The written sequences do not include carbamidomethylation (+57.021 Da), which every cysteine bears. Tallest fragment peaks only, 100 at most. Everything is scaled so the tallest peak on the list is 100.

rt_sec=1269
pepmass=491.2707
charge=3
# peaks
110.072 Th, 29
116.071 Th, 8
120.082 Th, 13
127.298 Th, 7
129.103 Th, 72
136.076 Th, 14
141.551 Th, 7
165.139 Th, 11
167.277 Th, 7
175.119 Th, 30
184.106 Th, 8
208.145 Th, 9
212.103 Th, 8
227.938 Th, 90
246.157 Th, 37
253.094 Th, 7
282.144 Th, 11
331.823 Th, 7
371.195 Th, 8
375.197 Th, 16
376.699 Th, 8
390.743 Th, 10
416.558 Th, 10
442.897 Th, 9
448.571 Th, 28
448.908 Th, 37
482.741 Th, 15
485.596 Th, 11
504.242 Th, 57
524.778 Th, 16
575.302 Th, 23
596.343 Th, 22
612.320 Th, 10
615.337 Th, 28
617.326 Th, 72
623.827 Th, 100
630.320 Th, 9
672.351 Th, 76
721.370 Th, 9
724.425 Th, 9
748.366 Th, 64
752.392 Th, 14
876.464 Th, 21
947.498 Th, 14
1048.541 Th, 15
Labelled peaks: 175.119 y1, 208.145 b2-H2O, 246.157 y2, 371.195 internal-PTTA, 375.197 y3, 448.571 y12+++, 448.908 y12+++ isotope, 485.596 prec-NH3+++, 504.242 y4, 524.778 y9++, 575.302 y10++, 596.343 b6, 617.326 y5, 623.827 y11++, 672.351 y12++, 748.366 y6, 876.464 y7, 947.498 y8, 1048.541 y9
Suggested sequence: KPPTTAKMIEEAR
Confidence: 99%
Modifications: none; Elemental formula: C63H110N18O20S; Monoisotopic mass: 1470.7864 Da; Matched intensity: 60%; Taxon: Heterocephalus glaber; Observed mass: 1470.790 Da; Stretches of unproven order: none

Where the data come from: Organisms in this study: Mus musculus and Heterocephalus glaber. Conditions of this sample: extract: in-gel tryptic digest. Digested with trypsin. Mass spectrometer: Orbitrap Exploris 480. Fragmentation method: HCD.